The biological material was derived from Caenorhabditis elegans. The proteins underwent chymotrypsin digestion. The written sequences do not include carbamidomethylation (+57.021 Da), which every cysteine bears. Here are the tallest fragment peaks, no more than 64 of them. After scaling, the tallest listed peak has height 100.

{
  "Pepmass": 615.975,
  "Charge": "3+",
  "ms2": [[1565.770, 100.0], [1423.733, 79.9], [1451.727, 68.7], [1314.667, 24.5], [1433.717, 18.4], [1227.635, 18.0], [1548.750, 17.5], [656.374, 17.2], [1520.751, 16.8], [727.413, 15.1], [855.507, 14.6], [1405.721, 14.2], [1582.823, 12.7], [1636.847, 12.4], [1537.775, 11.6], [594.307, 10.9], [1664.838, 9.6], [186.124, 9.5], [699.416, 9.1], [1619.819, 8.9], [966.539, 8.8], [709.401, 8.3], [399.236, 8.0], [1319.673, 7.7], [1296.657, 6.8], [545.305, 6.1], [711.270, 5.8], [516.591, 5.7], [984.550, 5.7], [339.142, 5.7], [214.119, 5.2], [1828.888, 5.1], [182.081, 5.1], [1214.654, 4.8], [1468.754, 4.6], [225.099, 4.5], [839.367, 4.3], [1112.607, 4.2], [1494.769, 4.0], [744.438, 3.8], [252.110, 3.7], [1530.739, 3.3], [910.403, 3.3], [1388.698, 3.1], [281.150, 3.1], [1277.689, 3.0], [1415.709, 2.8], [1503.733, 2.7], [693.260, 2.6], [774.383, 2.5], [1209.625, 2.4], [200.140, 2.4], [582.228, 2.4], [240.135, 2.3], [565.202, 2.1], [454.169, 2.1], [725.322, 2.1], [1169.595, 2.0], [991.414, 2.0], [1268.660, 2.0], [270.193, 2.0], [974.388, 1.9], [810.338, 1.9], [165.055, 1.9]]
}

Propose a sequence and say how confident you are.
RLEEKAKEQDSHNVY
Estimated probability: 99%
Alternative assignments: nothing close

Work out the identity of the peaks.
182.081	y1
186.124	internal NV-CO
200.140	internal KA
214.119	internal NV
225.099	internal SH
252.110	internal HN
270.193	b2
281.150	y2
339.142	internal SHN
399.236	b3
454.169	internal DSHN
656.374	b5
699.416	a6
709.401	b6-H2O
727.413	b6
774.383	b13-H2O(2+)
855.507	b7
966.539	b8-H2O
974.388	y8-NH3
984.550	b8
991.414	y8
1112.607	b9
1209.625	b10-H2O
1227.635	b10
1296.657	b11-H2O
1314.667	b11
1423.733	a12
1433.717	b12-H2O
1451.727	b12
1537.775	a13
1548.750	b13-NH3
1565.770	b13
1636.847	a14
1664.838	b14

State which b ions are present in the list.
b2, b3, b5, b6, b7, b8, b9, b10, b11, b12, b13 and b14.

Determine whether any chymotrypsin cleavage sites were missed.
Yes: after L2 (1 in all).

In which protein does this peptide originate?
Ribosome biogenesis protein NOP53 (Y39B6A.33, Q9NEU5), residues 306 to 320.

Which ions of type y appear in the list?
y1, y2 and y8.